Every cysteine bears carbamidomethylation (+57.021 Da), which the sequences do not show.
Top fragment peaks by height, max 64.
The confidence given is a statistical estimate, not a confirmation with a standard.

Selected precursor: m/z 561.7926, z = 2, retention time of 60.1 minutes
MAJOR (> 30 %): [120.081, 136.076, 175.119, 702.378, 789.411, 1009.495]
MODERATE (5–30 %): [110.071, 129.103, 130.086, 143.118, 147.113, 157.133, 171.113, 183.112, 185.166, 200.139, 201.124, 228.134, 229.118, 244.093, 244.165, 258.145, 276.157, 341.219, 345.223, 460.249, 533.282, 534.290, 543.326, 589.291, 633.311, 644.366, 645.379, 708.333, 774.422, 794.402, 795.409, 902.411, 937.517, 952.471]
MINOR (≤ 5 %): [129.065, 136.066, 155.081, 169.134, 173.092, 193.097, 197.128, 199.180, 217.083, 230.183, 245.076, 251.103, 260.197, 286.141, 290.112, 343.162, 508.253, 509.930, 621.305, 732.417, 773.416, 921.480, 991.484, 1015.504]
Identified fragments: 175.119 (y(1)) | 345.223 (y(3)) | 460.249 (y(4)) | 589.291 (y(5)) | 702.378 (y(6)) | 789.411 (y(7)) | 952.471 (y(8)) | 1009.495 (y(9)) | 171.113 (b(2)) | 534.290 (b(5)) | 286.141 (y(5)-18^2) | 991.484 (y(9)-18) | 143.118 (a(2)) | 183.112 (int(SL-18)) | 201.124 (int(SL)) | 217.083 (int(ED-28)) | 245.076 (int(ED)) | 251.103 (int(YS)) | 136.076 (imm Y)
Possible peptides:
1. LGYSLEDVAR	99%
Mods: none | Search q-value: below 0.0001 | Protein match: Alpha-1,4 glucan phosphorylase (LOC101248295, A0A3Q7GCI2) | Residues: 167-176 | Species: Solanum lycopersicum | Measured neutral mass: 1121.571 Da | Order not fixed by the main ion series: V8-A9

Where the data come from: This sample is of Solanum lycopersicum origin. Experimental condition: strain: Micro-Tom; material: stamens from 10 mm floral buds. The enzyme used for digestion was trypsin. Mass spectrometer: Q Exactive.